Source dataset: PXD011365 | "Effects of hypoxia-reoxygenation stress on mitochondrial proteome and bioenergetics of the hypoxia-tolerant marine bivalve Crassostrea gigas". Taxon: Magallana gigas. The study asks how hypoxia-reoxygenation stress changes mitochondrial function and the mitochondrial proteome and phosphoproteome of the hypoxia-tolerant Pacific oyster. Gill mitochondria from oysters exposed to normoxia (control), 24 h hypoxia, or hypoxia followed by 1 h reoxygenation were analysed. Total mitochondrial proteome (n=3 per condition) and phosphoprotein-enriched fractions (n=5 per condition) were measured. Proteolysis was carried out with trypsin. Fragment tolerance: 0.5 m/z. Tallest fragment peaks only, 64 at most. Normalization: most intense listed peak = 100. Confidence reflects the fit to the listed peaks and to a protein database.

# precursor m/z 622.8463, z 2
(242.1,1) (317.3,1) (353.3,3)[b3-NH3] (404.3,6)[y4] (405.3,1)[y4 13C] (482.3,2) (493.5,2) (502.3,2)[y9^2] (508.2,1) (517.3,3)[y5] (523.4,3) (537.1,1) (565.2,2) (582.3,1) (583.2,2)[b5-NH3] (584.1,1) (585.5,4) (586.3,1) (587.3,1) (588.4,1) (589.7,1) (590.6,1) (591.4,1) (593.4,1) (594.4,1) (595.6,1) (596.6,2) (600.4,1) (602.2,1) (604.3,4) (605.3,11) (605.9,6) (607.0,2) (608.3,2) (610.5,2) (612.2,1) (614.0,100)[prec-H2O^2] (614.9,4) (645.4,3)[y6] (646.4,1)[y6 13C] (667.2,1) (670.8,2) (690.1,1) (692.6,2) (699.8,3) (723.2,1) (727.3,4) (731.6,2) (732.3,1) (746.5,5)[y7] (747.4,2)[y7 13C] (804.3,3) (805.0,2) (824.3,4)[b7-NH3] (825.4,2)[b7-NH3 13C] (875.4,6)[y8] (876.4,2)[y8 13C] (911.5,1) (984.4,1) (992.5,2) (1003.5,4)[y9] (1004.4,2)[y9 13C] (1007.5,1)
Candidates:
#1 QLQETQLSVAK (near certain, 99%)
Formula: C53H93N15O19 | Calculated mass: 1243.6772 Da | Precursor mass error: +0.7 ppm | Precursor neutral mass: 1243.678 Da | Stretches of unproven order: Q1-L2, S8-K11